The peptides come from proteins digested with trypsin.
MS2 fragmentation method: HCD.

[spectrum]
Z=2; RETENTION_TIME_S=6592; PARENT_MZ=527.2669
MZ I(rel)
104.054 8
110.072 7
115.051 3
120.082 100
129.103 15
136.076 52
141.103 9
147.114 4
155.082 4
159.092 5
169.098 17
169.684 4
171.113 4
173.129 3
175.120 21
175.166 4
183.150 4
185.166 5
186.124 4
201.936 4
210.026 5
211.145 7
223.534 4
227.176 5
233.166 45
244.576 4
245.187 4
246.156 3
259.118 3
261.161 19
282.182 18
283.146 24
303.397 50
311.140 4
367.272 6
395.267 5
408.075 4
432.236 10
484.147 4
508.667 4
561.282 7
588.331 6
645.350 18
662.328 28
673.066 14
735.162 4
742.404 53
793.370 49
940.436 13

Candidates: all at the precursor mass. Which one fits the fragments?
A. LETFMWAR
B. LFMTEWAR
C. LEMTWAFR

LFMTEWAR, choice B. How many b and y ions does each candidate match? 4 for A, 8 for B and 2 for C.

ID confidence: 0.99
Ions assigned: 120.082 (F immonium), 793.370 (y6), 233.166 (a2), 662.328 (y5), 175.120 (y1), 261.161 (b2), 940.436 (y7), 432.236 (y3), 104.054 (M immonium), 561.282 (y4), 159.092 (W immonium), 246.156 (y2)